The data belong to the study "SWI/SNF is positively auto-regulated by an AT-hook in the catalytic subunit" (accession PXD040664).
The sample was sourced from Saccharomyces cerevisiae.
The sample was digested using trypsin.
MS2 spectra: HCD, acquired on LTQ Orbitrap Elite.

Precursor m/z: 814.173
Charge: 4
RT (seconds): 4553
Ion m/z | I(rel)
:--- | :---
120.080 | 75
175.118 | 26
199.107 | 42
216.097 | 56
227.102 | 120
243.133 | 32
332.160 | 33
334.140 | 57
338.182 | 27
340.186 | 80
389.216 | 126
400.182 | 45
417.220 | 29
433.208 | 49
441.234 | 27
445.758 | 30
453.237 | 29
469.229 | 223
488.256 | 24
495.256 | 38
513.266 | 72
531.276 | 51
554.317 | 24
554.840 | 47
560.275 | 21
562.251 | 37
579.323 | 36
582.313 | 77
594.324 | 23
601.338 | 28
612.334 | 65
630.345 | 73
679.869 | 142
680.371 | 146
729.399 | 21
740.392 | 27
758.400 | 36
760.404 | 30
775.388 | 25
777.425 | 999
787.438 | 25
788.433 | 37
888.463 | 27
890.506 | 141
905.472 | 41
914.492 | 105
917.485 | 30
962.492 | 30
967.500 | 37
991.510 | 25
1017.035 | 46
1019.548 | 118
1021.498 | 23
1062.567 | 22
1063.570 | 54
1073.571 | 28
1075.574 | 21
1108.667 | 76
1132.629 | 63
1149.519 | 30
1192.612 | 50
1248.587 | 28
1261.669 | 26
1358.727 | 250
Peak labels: 175.118 -> y1 | 338.182 -> y2 | 579.323 -> y4 | 680.371 -> y5 | 777.425 -> y6 | 389.216 -> y6++ | 890.506 -> y7 | 445.758 -> y7++ | 1019.548 -> y8 | 1132.629 -> y9 | 1261.669 -> y10 | 1358.727 -> y11 | 679.869 -> y11++ | 729.399 -> y12++ | 216.097 -> b2 | 531.276 -> b5 | 630.345 -> b6 | 758.400 -> b7 | 905.472 -> b8 | 962.492 -> b9 | 1075.574 -> b10 | 760.404 -> y6-NH3 | 400.182 -> b4-H2O | 513.266 -> b5-H2O | 612.334 -> b6-H2O | 740.392 -> b7-H2O | 199.107 -> int. PT | 227.102 -> int. PE | 243.133 -> int. EL | 340.186 -> int. PEL | 441.234 -> int. EIPT | 469.229 -> int. PELE | 582.313 -> int. PELEI | 120.080 -> F immonium
ID: SQTTLVQFGLNEETFTVPELEIPTQIYR
Reliability: near certain, 99%
Other possibilities: none
Modifications: none | Backbone bonds with an ion: 18 of 27 | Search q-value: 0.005 | Neutral mass: 3252.663 Da